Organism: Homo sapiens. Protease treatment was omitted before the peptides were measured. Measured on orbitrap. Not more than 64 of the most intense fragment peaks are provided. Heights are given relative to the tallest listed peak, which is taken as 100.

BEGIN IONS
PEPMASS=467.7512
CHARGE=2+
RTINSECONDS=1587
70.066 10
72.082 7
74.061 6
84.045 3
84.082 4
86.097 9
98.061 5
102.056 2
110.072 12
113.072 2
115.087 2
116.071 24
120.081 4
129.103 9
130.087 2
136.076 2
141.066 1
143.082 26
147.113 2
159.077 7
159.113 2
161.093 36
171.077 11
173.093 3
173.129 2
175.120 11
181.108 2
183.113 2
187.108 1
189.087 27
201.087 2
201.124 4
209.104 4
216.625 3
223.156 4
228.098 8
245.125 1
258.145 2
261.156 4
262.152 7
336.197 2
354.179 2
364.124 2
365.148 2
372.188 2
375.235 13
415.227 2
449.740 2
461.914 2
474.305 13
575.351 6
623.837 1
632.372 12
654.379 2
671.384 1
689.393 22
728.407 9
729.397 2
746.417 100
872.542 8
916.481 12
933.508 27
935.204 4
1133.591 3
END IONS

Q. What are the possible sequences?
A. STGGGTVISR 99%

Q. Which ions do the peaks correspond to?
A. 175.120: y1 +R, 262.152: y2 +S, 375.235: y3 +I, 474.305: y4 +V, 575.351: y5 +T, 632.372: y6 +G, 689.393: y7 +G, 746.417: y8 +G, 189.087: b2 +ST, 245.125: y2-NH3, 671.384: y7-H2O, 336.197: y7-H2O^2, 728.407: y8-H2O, 729.397: y8-NH3, 415.227: y9-H2O^2, 171.077: b2-H2O, 228.098: b3-H2O, 161.093: a2, 141.066: int(TG-H2O), 159.077: int(TG), 173.129: int(TV-CO), 183.113: int(TV-H2O), 201.124: int(TV), 258.145: int(GTV), 72.082: imm(V), 74.061: imm(T), 86.097: imm(L/I)

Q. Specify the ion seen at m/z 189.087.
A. m/z 189.087 corresponds to b2, i.e. the first 2 residues (ST), charge 1+.

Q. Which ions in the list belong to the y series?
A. y1, y2, y3, y4, y5, y6, y7 and y8.

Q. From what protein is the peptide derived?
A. Zinc finger protein 687 (ZNF687, Q8N1G0), residues 483 to 492.

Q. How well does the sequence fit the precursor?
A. The expected m/z is 467.7513, making the error -0.1 ppm.